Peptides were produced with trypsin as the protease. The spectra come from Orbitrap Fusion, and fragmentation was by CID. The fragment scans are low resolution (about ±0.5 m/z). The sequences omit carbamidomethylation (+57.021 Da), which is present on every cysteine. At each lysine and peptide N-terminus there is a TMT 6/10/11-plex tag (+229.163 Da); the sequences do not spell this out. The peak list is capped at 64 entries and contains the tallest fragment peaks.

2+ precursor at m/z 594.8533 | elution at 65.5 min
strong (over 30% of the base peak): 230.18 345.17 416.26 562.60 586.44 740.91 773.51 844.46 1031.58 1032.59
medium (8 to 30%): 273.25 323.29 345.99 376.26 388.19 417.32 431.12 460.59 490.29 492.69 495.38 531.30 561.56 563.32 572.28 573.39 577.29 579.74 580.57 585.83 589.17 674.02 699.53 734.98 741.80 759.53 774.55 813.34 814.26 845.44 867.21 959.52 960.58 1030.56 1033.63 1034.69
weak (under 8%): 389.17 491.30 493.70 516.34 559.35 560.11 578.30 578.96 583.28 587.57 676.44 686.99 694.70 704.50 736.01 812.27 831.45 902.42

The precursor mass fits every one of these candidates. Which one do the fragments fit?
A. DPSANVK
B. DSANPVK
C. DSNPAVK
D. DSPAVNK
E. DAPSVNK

DAPSVNK, choice E. The b and y ion matches total 5 for A, 5 for B, 4 for C, 7 for D and 10 for E.

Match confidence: confident
Annotation: b1 (345.17) | y1 (376.26) | a2 (388.19) | b2 (416.26) | b2 isotope (417.32) | y2 (490.29) | y2 isotope (491.30) | a4 or y3-NH3 (572.28) | b4-NH3 (583.28) | precursor-H2O++ (585.83) | y4 (676.44) | y5 (773.51) | y5 isotope (774.55) | b6 (813.34) | b6 isotope (814.26) | y6 (844.46) | y6 isotope (845.44)